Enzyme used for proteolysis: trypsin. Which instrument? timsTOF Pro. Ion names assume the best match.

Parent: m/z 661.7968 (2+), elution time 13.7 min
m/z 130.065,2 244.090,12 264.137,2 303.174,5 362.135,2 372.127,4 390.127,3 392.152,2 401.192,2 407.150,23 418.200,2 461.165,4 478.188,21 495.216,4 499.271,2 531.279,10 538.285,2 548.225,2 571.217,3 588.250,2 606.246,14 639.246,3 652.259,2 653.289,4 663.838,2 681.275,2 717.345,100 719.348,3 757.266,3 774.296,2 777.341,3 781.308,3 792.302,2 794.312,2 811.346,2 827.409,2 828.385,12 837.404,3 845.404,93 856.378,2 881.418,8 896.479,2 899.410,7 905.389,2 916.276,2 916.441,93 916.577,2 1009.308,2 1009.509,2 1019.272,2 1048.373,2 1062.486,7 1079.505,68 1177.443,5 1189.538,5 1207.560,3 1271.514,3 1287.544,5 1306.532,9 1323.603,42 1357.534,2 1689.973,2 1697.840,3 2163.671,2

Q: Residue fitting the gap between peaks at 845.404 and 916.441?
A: The gap comes to 71.037. The residue that fits is alanine (A), residue mass 71.037.

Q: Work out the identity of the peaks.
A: y(2) +QR (303.174) | y(3) +D (418.200) | y(4) +L (531.279) | y(6) +GE (717.345) | y(7) +Q (845.404) | y(8) +A (916.441) | y(9) +Y (1079.505) | y(10) +Q (1207.560) | b(2) +DQ (244.090) | b(3) +Y (407.150) | b(4) +A (478.188) | b(5) +Q (606.246) | b(7) +GE (792.302) | b(8) +L (905.389) | y(7)-NH3 (828.385) | y(8)-NH3 (899.410) | y(9)-NH3 (1062.486) | y(10)-H2O (1189.538) | b(3)-NH3 (390.127) | b(4)-NH3 (461.165) | b(7)-H2O (774.296) | precursor-NH3^2+ (653.289)

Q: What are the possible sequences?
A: DQYAQGELDQR, probability 99%

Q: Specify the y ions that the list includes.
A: y2, y3, y4, y6, y7, y8, y9 and y10.

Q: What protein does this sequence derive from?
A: BAR domain-containing protein (PDIGIT_LOCUS6336, A0A9W4UFD5), residues 234 to 244.

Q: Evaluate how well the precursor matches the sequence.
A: The theoretical m/z is 661.8022, which gives an error of -8.2 ppm.